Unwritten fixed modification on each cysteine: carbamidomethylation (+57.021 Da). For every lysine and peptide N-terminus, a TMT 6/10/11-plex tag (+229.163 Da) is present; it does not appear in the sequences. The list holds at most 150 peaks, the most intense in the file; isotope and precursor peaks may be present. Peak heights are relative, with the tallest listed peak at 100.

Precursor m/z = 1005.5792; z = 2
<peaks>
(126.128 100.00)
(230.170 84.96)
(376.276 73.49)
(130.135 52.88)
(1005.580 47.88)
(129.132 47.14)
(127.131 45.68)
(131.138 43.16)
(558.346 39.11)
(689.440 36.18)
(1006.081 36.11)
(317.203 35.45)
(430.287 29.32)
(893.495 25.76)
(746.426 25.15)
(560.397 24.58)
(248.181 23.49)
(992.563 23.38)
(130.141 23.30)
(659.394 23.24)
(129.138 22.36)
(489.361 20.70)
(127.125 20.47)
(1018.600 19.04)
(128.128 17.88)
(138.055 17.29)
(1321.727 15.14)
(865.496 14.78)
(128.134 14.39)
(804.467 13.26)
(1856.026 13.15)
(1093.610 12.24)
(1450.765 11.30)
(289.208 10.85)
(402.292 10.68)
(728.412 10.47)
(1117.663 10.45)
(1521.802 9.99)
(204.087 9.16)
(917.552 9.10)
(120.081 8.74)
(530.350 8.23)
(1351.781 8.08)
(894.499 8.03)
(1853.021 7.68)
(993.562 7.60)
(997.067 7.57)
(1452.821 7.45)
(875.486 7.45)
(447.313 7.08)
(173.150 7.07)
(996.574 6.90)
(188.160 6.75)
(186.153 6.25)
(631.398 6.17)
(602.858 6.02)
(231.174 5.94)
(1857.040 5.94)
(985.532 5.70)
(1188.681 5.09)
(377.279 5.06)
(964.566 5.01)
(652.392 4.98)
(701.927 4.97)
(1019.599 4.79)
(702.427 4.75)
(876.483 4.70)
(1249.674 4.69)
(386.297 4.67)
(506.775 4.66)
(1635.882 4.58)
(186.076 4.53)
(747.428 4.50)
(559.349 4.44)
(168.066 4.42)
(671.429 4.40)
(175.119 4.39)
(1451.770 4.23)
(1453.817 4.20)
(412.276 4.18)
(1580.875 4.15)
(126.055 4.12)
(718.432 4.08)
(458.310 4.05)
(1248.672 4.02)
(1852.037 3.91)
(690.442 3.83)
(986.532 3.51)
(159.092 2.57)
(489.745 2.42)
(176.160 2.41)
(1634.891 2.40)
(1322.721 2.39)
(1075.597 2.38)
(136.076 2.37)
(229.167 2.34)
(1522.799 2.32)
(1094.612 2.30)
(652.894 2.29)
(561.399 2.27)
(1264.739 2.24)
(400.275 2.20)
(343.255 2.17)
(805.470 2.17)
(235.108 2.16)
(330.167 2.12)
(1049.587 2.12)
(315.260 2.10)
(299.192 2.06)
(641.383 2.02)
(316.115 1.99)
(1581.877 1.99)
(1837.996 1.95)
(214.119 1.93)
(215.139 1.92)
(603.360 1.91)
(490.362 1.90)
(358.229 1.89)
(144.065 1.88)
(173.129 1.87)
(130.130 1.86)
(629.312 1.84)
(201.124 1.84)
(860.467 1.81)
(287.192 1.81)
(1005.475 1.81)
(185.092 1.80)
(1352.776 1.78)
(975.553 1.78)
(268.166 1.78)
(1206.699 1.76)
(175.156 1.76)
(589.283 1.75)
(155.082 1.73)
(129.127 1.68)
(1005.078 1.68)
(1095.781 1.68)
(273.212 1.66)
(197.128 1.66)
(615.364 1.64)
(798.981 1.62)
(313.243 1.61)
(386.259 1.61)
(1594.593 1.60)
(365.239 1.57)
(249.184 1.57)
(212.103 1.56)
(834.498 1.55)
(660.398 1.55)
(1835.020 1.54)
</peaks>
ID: SLQTSFVTLDEAIK
Confidence: almost certain
Modifications: only the fixed ones; Theoretical neutral mass: 2009.1451 Da; Error: -0.6 ppm; Intensity explained: 83%; Bond coverage: 13 of 13; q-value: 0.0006; From protein: V-type proton ATPase subunit D (ATP6V1D, Q9Y5K8); Location: 150-163; Organism: Homo sapiens; Precursor neutral mass: 2009.144 Da; Order not fixed by the main ion series: none
Peak annotations:
| m/z | ion |
|---|---|
| 126.128 | reporter ion |
| 230.170 | intact tag |
| 376.276 | y1+ |
| 130.135 | reporter ion |
| 1005.580 | precursor++ |
| 129.132 | reporter ion |
| 127.131 | reporter ion |
| 131.138 | reporter ion |
| 558.346 | b3+ |
| 689.440 | y4+ |
| 1006.081 | precursor++ 13C |
| 317.203 | b1+ |
| 430.287 | b2+ |
| 893.495 | b6+ |
| 746.426 | b5+ |
| 560.397 | y3+ |
| 992.563 | b7+ |
| 130.141 | reporter ion |
| 659.394 | b4+ |
| 129.138 | reporter ion |
| 489.361 | y2+ |
| 127.125 | reporter ion |
| 1018.600 | y7+ |
| 128.128 | reporter ion |
| 1321.727 | b10+ |
| 865.496 | a6+ |
| 128.134 | reporter ion |
| 804.467 | y5+ |
| 1093.610 | b8+ |
| 1450.765 | b11+ |
| 289.208 | a1+ |
| 402.292 | a2+ |
| 728.412 | b5-H2O+ |
| 1117.663 | y8+ |
| 1521.802 | b12+ |
| 917.552 | y6+ |
| 120.081 | immonium F |
| 530.350 | a3+ |
| 1351.781 | y10+ |
| 894.499 | b6+ 13C |
| 993.562 | b7+ 13C |
| 997.067 | precursor-H2O++ 13C |
| 1452.821 | y11+ |
| 875.486 | b6-H2O+ |
| 996.574 | precursor-H2O++ |
| 631.398 | a4+ |
| 231.174 | intact tag 13C |
| 1188.681 | b9-H2O+ |
| 377.279 | y1+ 13C |
| 964.566 | a7+ |
| 1019.599 | y7+ 13C |
| 876.483 | b6-H2O+ 13C |
| 1635.882 | b13+ 13C |
| 747.428 | b5+ 13C |
| 559.349 | b3+ 13C |
| 671.429 | y4-H2O+ |
| 1451.770 | b11+ 13C |
| 1453.817 | y11+ 13C |
| 412.276 | b2-H2O+ |
| 1580.875 | y12+ |
| 718.432 | a5+ |
| 690.442 | y4+ 13C |
| 1634.891 | b13+ |
| 1322.721 | b10+ 13C |
| 1075.597 | b8-H2O+ |
| 1522.799 | b12+ 13C |
| 1094.612 | b8+ 13C |
| 561.399 | y3+ 13C |
| 1264.739 | y9+ |
| 805.470 | y5+ 13C |
| 235.108 | internal SF |
| 330.167 | internal TLD |
| 641.383 | b4-H2O+ |
| 316.115 | internal DEA |
| 1581.877 | y12+ 13C |
| 215.139 | internal TL |
| 490.362 | y2+ 13C |
| 173.129 | internal VT-CO |
| 130.130 | reporter ion |
| 201.124 | internal VT |
| 1352.776 | y10+ 13C |
| 1206.699 | b9+ |
| 129.127 | reporter ion |
| 197.128 | internal TL-H2O |
| 660.398 | b4+ 13C |

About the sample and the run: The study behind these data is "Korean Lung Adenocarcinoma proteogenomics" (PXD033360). Organism of origin: Homo sapiens. Experimental condition: material: lung tissue; clinical group: never-smoker lung adenocarcinoma without EGFR or ALK alteration; extract: tryptic peptides, high-pH reversed-phase fraction, global proteome; fraction: 1. Digestion protease: trypsin. Fragmentation was carried out by HCD, with Q Exactive as the instrument.